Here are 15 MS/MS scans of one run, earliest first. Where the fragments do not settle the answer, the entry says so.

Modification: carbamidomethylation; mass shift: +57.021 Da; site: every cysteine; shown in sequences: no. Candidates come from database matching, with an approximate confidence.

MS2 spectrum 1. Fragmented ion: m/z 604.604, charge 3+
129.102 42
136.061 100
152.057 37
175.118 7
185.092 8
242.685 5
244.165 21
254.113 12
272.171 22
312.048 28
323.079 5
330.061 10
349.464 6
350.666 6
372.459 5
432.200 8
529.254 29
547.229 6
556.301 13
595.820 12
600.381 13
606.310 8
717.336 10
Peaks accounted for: {"175.118": "y1", "272.171": "y2", "432.200": "y3", "529.254": "y4", "717.336": "b6"}
Potential peptides:
#1 KTTEEQVQAST[+79.9663]PCPR (0.45)
#2 KTTEEQVQAS[+79.9663]TPCPR (0.35)
Localization is not certain.
Source protein: Ribosome biogenesis protein BOP1 (BOP1, Q14137)
Observed mass: 1810.790 Da

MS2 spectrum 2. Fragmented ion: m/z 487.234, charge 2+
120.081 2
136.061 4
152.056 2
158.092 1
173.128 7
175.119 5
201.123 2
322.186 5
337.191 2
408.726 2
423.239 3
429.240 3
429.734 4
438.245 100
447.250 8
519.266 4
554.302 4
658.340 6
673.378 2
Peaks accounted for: {"175.119": "y1", "322.186": "y2", "201.123": "b2", "158.092": "y1-NH3", "519.266": "y4-H3PO4", "554.302": "b5-H3PO4", "173.128": "a2", "438.245": "prec-H3PO4^2", "120.081": "immonium F"}
Potential peptides:
#1 SLRQS[+79.9663]FR (0.95)
PTMs: phosphorylation on S5
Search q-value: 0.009
Observed mass: 972.453 Da

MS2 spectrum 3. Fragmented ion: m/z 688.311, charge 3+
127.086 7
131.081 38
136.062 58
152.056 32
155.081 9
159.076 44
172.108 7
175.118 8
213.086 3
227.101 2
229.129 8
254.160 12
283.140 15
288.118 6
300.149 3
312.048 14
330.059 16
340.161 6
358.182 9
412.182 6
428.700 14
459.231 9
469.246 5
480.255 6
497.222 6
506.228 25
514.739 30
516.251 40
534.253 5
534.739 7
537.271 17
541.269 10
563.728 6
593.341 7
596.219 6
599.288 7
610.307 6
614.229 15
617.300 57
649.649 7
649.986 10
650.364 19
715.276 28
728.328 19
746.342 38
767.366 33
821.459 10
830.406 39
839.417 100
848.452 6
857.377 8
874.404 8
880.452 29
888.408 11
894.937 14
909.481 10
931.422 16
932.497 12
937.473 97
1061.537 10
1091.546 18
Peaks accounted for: {"175.118": "y1", "614.229": "y5", "715.276": "y6", "563.728": "y10^2", "888.408": "y16^2", "159.076": "b2", "288.118": "b3", "541.269": "b5", "767.366": "b7", "880.452": "b8", "937.473": "b9", "1091.546": "b11", "610.307": "b12^2", "358.182": "y3-H3PO4", "459.231": "y4-H3PO4", "516.251": "y5-H3PO4", "596.219": "y5-H2O", "617.300": "y6-H3PO4", "746.342": "y7-H3PO4", "874.404": "y8-H3PO4", "931.422": "y9-H3PO4", "514.739": "y10-H3PO4^2", "839.417": "y16-H3PO4^2", "537.271": "b11-H2O^2", "131.081": "a2", "909.481": "a9", "127.086": "internal GP-CO", "155.081": "internal GP", "227.101": "internal EP", "254.160": "internal PR", "283.140": "internal PGQ", "340.161": "internal GPGQ", "412.182": "internal PGQE", "480.255": "internal EPRP", "593.341": "internal PRPEL", "650.364": "internal PRPELG"}
Potential peptides:
#1 SAEPRPELGPGQETGTNS[+79.9663]R (0.95)
PTMs: phosphorylation on S18
Source protein: Microtubule cross-linking factor 1 (MTCL1, Q9Y4B5)
Observed mass: 2061.911 Da

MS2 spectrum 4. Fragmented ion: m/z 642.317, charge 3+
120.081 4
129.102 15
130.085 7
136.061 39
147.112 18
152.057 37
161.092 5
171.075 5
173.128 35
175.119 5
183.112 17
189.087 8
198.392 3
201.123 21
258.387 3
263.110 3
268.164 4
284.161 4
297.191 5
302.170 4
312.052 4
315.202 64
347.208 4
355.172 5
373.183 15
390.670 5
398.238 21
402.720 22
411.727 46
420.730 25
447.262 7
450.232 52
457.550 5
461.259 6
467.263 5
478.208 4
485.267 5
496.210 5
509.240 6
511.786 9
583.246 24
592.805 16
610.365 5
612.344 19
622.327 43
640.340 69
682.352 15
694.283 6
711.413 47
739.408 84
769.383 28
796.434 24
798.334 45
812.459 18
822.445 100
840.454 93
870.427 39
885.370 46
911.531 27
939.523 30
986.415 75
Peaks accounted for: {"147.112": "y1", "315.202": "y3", "496.210": "y4", "583.246": "y5", "798.334": "y7", "885.370": "y8", "986.415": "y9", "373.183": "b3", "640.340": "b6", "739.408": "b7", "840.454": "b8", "420.730": "b8^2", "939.523": "b9", "129.102": "y1-H2O", "130.085": "y1-NH3", "201.123": "y2-NH3", "297.191": "y3-H2O", "398.238": "y4-H3PO4", "478.208": "y4-H2O", "485.267": "y5-H3PO4", "694.283": "y6-NH3", "390.670": "y7-H2O^2", "355.172": "b3-H2O", "509.240": "b5-H2O", "622.327": "b6-H2O", "822.445": "b8-H2O", "411.727": "b8-H2O^2", "461.259": "b9-H2O^2", "511.786": "b10-H2O^2", "189.087": "a2", "612.344": "a6", "711.413": "a7", "812.459": "a8", "911.531": "a9", "268.164": "internal PGL", "284.161": "internal TVT-H2O", "302.170": "internal TVT"}
Potential peptides:
#1 ESRPGLVTVTSSQST[+79.9663]PAK (0.95)
PTMs: phosphorylation on T15
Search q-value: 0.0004
Source protein: Denticleless protein homolog (DTL, Q9NZJ0)
Observed mass: 1923.929 Da

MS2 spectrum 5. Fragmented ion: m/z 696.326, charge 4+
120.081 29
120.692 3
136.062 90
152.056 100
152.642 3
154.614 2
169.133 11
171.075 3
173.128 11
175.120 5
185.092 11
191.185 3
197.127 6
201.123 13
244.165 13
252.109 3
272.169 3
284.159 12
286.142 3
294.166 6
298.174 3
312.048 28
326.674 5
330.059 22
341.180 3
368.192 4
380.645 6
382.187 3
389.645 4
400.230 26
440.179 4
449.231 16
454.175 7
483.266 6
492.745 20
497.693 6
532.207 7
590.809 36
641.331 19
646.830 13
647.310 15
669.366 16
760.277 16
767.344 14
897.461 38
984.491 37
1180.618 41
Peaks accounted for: {"244.165": "y2", "897.461": "y8", "449.231": "y8^2", "984.491": "y9", "492.745": "y9^2", "1180.618": "y11", "590.809": "y11^2", "641.331": "y12^2", "294.166": "b2", "389.645": "b6^2", "341.180": "y3-NH3", "760.277": "b6-H2O", "380.645": "b6-H2O^2", "454.175": "b7-H2O^2", "497.693": "b8-H2O^2", "284.159": "internal PVS", "298.174": "internal VTP", "120.081": "immonium F"}
Potential peptides:
#1 RHS[+79.9663]SETFSSTTTVTPVSPSFAHNPK (0.45)
#2 RHSS[+79.9663]ETFSSTTTVTPVSPSFAHNPK (0.35)
Localization is not certain.
Observed mass: 2781.275 Da

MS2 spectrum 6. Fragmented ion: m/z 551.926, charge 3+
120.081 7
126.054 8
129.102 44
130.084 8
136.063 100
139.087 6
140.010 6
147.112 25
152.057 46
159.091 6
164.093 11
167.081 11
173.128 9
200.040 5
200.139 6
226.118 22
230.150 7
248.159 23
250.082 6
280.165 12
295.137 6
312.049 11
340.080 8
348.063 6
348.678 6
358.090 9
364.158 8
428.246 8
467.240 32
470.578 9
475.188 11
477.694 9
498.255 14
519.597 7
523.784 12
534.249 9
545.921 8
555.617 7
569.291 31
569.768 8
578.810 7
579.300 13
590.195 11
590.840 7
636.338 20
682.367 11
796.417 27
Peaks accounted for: {"147.112": "y1", "248.159": "y2", "498.255": "y4", "569.291": "y5", "682.367": "y6", "796.417": "y7", "467.240": "y8^2", "523.784": "y9^2", "636.338": "y11^2", "129.102": "y1-H2O", "130.084": "y1-NH3", "230.150": "y2-H2O", "578.810": "y10-H2O^2", "579.300": "y10-NH3^2", "590.195": "b5-H2O", "477.694": "b8-H2O^2", "545.921": "prec-H2O^3"}
Potential peptides:
#1 QSS[+79.9663]PQLHNLASYTK (0.80)
#2 QS[+79.9663]SPQLHNLASYTK (0.20)
Localization is not certain.
Source protein: Dynamin-binding protein (DNMBP, Q6XZF7)
Observed mass: 1652.756 Da

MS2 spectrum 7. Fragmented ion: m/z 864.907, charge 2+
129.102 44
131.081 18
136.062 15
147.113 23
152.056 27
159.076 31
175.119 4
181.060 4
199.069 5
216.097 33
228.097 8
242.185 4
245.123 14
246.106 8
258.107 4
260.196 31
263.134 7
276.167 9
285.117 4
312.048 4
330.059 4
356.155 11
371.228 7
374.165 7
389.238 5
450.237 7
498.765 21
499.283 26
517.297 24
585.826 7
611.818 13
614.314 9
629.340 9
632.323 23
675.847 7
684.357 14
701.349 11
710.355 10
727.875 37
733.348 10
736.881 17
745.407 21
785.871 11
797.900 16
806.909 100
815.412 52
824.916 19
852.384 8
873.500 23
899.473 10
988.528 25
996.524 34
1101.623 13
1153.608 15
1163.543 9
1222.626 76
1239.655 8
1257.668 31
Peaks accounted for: {"147.113": "y1", "260.196": "y2", "389.238": "y3", "517.297": "y4", "632.323": "y5", "745.407": "y6", "873.500": "y7", "988.528": "y8", "785.871": "y13^2", "159.076": "b2", "246.106": "b3", "374.165": "b4", "129.102": "y1-H2O", "242.185": "y2-H2O", "371.228": "y3-H2O", "499.283": "y4-H2O", "614.314": "y5-H2O", "585.826": "y10-H3PO4^2", "1257.668": "y11-H3PO4", "629.340": "y11-H3PO4^2", "733.348": "y12-H2O^2", "736.881": "y13-H3PO4^2", "228.097": "b3-H2O", "356.155": "b4-H2O", "131.081": "a2"}
Potential peptides:
#1 SASQSS[+79.9663]LDKLDQELK (0.85)
#2 SASQS[+79.9663]SLDKLDQELK (0.15)
Localization is not certain.
PTMs: phosphorylation on S6
Source protein: C-Jun-amino-terminal kinase-interacting protein 4 (SPAG9, O60271)
Observed mass: 1727.799 Da

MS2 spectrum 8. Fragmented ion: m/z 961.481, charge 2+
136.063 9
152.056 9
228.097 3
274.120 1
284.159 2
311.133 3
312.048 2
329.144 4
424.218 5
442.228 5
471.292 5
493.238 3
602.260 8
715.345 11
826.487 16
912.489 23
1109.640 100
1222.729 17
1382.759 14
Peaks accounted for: {"471.292": "y4", "826.487": "y8", "1109.640": "y11", "1222.729": "y12", "1382.759": "y13", "228.097": "b3-H3PO4", "329.144": "b4-H3PO4", "442.228": "b5-H3PO4", "602.260": "b6-H3PO4", "715.345": "b7-H3PO4", "912.489": "prec-H3PO4^2", "274.120": "internal LC", "284.159": "internal PSV"}
Potential peptides:
#1 SAS[+79.9663]TLCLPSVGAARPQVK (0.50)
#2 S[+79.9663]ASTLCLPSVGAARPQVK (0.30)
#3 SAST[+79.9663]LCLPSVGAARPQVK (0.10)
Localization is not certain.
Observed mass: 1920.947 Da

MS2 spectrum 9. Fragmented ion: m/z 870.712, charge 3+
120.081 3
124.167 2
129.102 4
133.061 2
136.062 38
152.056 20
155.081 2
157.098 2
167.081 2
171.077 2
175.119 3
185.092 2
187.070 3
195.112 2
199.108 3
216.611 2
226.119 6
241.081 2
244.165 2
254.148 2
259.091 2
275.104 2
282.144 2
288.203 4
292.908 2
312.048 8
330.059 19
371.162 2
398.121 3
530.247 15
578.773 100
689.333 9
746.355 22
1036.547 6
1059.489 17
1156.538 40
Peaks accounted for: {"175.119": "y1", "288.203": "y2", "689.333": "y6", "746.355": "y7", "1059.489": "y10", "530.247": "y10^2", "1156.538": "y11", "578.773": "y11^2", "155.081": "internal GP", "157.098": "internal PS-CO", "167.081": "internal PS-H2O", "185.092": "internal PS", "187.070": "internal EG", "195.112": "internal PP", "241.081": "internal EE-H2O", "259.091": "internal EE", "282.144": "internal PPS"}
Potential peptides:
#1 GCVS[+79.9663]VDNLTGLEEPPSEGPGSCLR (0.65)
#2 GCVSVDNLT[+79.9663]GLEEPPSEGPGSCLR (0.25)
Localization is not certain.
Source protein: NUAK family SNF1-like kinase 2 (NUAK2, Q9H093)
Observed mass: 2609.114 Da

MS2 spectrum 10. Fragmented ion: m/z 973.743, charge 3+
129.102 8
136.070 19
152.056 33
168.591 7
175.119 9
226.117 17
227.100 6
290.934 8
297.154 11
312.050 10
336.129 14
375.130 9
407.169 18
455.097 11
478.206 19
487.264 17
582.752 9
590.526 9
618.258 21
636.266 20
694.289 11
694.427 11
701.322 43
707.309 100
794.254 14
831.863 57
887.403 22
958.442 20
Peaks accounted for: {"175.119": "y1", "701.322": "y5", "887.403": "y6", "958.442": "y7", "831.863": "y13^2", "336.129": "b3", "407.169": "b4", "478.206": "b5", "636.266": "b7", "707.309": "b8", "618.258": "b7-H2O", "226.117": "internal PQ", "297.154": "internal APQ"}
Potential peptides:
#1 [-17.0265]-QSHAASAAPQASS[+79.9663]PPDYTMAWAEYYR (0.70)
#2 [-17.0265]-QSHAASAAPQAS[+79.9663]SPPDYTMAWAEYYR (0.15)
Localization is not certain.
Source protein: Far upstream element-binding protein 3 (FUBP3, Q96I24)
Observed mass: 2918.207 Da

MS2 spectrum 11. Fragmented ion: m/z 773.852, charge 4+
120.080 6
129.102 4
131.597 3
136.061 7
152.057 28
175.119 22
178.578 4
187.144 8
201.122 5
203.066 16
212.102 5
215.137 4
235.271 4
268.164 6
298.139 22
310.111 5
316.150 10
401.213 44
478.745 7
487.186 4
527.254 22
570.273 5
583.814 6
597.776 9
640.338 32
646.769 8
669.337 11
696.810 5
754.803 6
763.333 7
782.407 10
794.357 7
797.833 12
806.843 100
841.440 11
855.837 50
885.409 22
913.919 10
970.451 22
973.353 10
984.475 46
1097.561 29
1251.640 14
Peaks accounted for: {"175.119": "y1", "401.213": "y3", "646.769": "y11^2", "754.803": "y13^2", "855.837": "y15^2", "203.066": "b2", "316.150": "b3", "885.409": "b8", "984.475": "b9", "1097.561": "b10", "527.254": "y5-H3PO4", "640.338": "y6-H3PO4", "970.451": "y9-H3PO4", "597.776": "y11-H3PO4^2", "763.333": "y14-H3PO4^2", "806.843": "y15-H3PO4^2", "298.139": "b3-H2O", "1251.640": "b12-H2O", "187.144": "internal TL-CO", "201.122": "internal SL", "215.137": "internal TL", "120.080": "immonium F"}
Potential peptides:
#1 DSLLDGHFVLATLSDTDSHSQDLGS[+79.9663]PER (0.99)
PTMs: phosphorylation on S25
Source protein: Cell cycle checkpoint control protein RAD9A (RAD9A, Q99638)
Observed mass: 3091.379 Da

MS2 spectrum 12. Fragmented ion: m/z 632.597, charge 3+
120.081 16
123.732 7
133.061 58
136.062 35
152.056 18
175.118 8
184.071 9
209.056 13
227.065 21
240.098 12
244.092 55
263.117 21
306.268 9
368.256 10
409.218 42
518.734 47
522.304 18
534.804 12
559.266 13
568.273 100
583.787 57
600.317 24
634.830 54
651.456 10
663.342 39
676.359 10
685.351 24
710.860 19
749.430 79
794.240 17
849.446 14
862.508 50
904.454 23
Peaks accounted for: {"175.118": "y1", "409.218": "y3", "522.304": "y4", "749.430": "y6", "862.508": "y7", "583.787": "y9^2", "244.092": "b2", "534.804": "y9-H3PO4^2", "600.317": "y10-H3PO4^2", "227.065": "b2-NH3", "120.081": "immonium F"}
Potential peptides:
#1 DQS[+79.9663]TSMS[+79.9663]HINLLFSR (0.50)
#2 DQST[+79.9663]SMS[+79.9663]HINLLFSR (0.35)
#3 DQSTS[+79.9663]MS[+79.9663]HINLLFSR (0.15)
Localization is not certain.
Source protein: Protein FAM171A1 (FAM171A1, Q5VUB5)
Observed mass: 1894.769 Da

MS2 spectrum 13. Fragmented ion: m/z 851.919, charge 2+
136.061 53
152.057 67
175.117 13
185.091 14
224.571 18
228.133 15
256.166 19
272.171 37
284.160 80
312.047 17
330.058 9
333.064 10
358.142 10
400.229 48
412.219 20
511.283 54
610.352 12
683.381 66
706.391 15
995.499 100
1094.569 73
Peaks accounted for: {"175.117": "y1", "272.171": "y2", "400.229": "y3", "683.381": "y6", "185.091": "b2", "284.160": "b3", "412.219": "b4", "511.283": "b5", "610.352": "b6", "995.499": "y9-H3PO4", "1094.569": "y10-H3PO4", "256.166": "a3", "228.133": "internal VQ"}
Potential peptides:
#1 [+42.0106]-AAVQVVGS[+79.9663]WPSVQPR (0.99)
PTMs: acetylation on the N-terminus and phosphorylation on S8
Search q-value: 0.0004
Source protein: HEAT repeat-containing protein 6 (HEATR6, Q6AI08)
Observed mass: 1701.823 Da

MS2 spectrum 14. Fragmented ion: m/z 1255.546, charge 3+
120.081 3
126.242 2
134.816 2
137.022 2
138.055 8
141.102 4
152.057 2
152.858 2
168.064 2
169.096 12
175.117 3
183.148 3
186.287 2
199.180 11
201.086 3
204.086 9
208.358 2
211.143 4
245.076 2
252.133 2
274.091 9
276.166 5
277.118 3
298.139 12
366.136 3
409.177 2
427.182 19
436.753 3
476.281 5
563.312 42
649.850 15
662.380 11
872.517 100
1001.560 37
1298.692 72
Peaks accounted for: {"175.117": "y1", "276.166": "y2", "476.281": "y4", "563.312": "y5", "662.380": "y6", "872.517": "y8", "1001.560": "y9", "1298.692": "y12", "649.850": "y12^2", "199.180": "a2", "141.102": "internal PA-CO", "169.096": "internal PA", "183.148": "internal PL-CO", "201.086": "internal AE", "211.143": "internal PL", "245.076": "internal ED", "277.118": "internal FE", "298.139": "internal EPA", "427.182": "internal EPAE", "120.081": "immonium F"}
Potential peptides:
#1 LIS[+79.9663]DFEDTDGEGGAYTDNELDEPAEEPLVSSITR (0.30)
#2 LISDFEDT[+79.9663]DGEGGAYTDNELDEPAEEPLVSSITR (0.10)
#3 LISDFEDTDGEGGAYT[+79.9663]DNELDEPAEEPLVSSITR (0.10)
#4 LISDFEDTDGEGGAY[+79.9663]TDNELDEPAEEPLVSSITR (0.05)
Localization is not certain.
Observed mass: 3763.616 Da

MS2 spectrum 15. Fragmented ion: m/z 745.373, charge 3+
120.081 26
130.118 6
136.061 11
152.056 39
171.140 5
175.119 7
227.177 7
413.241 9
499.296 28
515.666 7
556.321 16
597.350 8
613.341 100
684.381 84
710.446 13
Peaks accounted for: {"175.119": "y1", "499.296": "y5", "556.321": "y6", "613.341": "y7", "684.381": "y8", "227.177": "b2", "710.446": "b7", "413.241": "internal LGLE"}
Potential peptides:
#1 LLGLELALSSDAES[+79.9663]AAGGPAGVR (0.40)
#2 LLGLELALS[+79.9663]SDAESAAGGPAGVR (0.25)
#3 LLGLELALSS[+79.9663]DAESAAGGPAGVR (0.25)
Localization is not certain.
Source protein: Microtubule cross-linking factor 2 (MTCL2, O94964)
Observed mass: 2233.097 Da

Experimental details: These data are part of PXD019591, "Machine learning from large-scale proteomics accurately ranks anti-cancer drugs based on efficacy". The sample was sourced from Homo sapiens. Sample conditions: material: cancer cell line. Proteins were cut into peptides with trypsin. Data were collected on Q Exactive Plus.